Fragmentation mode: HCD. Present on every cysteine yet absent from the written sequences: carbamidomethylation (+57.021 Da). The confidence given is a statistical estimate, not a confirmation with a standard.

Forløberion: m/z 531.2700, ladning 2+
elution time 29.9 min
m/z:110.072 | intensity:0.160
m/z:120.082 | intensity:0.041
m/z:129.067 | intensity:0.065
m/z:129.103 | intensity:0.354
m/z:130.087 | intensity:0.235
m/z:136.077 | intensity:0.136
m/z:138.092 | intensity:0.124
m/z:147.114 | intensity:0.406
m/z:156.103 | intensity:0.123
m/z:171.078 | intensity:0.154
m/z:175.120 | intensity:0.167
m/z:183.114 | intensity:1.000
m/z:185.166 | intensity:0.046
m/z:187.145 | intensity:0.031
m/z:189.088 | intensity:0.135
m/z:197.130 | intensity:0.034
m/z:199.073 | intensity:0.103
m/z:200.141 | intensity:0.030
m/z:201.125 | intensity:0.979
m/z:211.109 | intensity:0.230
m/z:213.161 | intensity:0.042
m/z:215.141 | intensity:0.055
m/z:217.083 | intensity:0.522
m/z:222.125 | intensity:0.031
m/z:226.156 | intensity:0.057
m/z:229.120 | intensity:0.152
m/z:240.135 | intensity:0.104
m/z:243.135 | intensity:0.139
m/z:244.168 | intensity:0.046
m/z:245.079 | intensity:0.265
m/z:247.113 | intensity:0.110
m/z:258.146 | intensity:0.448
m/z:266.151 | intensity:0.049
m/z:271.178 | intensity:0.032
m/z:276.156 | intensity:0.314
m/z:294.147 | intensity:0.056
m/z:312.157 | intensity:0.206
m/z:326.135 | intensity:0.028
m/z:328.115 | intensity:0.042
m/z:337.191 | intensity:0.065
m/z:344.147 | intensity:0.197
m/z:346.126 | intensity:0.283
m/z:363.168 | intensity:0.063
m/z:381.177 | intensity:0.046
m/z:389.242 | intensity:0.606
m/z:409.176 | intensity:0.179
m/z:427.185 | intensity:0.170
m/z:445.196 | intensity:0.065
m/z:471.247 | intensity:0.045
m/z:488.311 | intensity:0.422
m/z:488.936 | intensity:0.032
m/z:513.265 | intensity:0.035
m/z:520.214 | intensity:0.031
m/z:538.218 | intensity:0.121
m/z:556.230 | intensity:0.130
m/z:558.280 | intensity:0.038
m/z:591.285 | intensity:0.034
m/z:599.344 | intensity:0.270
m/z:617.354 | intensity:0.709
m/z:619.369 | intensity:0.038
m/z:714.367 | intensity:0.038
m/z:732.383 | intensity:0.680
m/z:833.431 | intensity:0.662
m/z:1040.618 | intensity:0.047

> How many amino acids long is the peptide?
Residues: 9.

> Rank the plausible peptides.
EVTDEVLEK [90%]

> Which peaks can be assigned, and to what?
129.10 (y1-H2O), 130.09 (y1-NH3), 147.11 (y1), 185.17 (VL-CO internal), 189.09 (TD-CO internal), 199.07 (TD-H2O internal), 201.13 (a2), 211.11 (b2-H2O), 213.16 (VL internal), 215.14 (LE-CO internal), 217.08 (TD internal), 229.12 (b2), 243.14 (LE internal), 245.08 (DE internal), 258.15 (y2-H2O), 276.16 (y2), 312.16 (b3-H2O), 326.14 (DEV-H2O internal), 328.12 (TDE-H2O internal), 344.15 (DEV internal), 346.13 (TDE internal), 389.24 (y3), 427.19 (b4-H2O), 445.20 (b4), 471.25 (EVLE internal), 488.31 (y4), 556.23 (b5-H2O), 599.34 (y5-H2O), 617.35 (y5), 714.37 (y6-H2O), 732.38 (y6), 833.43 (y7)